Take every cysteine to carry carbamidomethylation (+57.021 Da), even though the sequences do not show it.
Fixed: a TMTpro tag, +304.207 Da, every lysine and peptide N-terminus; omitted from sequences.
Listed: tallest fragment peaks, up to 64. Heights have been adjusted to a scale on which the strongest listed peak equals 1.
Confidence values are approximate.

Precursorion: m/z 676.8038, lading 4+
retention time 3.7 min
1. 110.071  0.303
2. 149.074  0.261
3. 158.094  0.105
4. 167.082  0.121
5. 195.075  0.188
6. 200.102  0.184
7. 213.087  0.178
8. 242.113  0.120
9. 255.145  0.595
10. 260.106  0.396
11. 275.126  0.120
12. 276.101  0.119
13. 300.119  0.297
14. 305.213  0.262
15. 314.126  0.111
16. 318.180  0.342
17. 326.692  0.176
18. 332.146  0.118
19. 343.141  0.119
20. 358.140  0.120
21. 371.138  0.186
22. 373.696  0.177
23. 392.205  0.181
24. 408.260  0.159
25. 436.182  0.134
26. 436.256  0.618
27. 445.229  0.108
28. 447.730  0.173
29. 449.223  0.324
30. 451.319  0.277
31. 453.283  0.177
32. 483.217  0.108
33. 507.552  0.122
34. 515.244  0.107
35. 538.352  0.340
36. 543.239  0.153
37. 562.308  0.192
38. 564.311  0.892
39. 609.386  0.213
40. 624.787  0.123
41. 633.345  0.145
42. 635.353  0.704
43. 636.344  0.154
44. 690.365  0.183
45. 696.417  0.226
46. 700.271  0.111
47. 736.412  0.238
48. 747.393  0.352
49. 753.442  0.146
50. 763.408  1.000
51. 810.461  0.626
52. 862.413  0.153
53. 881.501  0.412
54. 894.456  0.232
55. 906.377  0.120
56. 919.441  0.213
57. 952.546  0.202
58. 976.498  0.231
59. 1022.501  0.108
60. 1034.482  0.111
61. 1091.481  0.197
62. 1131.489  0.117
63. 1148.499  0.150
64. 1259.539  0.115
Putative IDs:
1. MQAQMQM(ox)QMQGGDGDGGALGHHV	0.70
2. MQAQMQMQM(ox)QGGDGDGGALGHHV	0.30
Taxon: Homo sapiens
Measured neutral mass: 2703.186 Da
Fragment matches under the best match:
255.145 → y2
392.205 → y3
449.223 → y4
562.308 → y5
633.345 → y6
690.365 → y7
747.393 → y8
862.413 → y9
919.441 → y10
1034.482 → y11
1091.481 → y12
1148.499 → y13
436.256 → b1
564.311 → b2
635.353 → b3
763.408 → b4
894.456 → b5
1022.501 → b6
1259.539 → y14-17
408.260 → a1
200.102 → int QA
260.106 → int QM
275.126 → int HH
276.101 → int QM(ox)
332.146 → int GHH
445.229 → int LGHH
110.071 → imm(H)
305.213 → intact tag

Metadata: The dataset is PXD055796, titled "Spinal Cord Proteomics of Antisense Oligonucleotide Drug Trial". The sample derives from Homo sapiens. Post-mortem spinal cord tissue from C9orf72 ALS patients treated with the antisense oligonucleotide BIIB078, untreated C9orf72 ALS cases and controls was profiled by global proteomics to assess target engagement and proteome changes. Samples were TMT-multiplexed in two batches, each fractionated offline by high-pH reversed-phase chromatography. Sample details: run type: fraction series; material: spinal cord tissue; extract: high-pH reversed-phase peptide fraction; fraction: 56. Digestion was done with trypsin. Which instrument and fragmentation? Orbitrap Astral and HCD.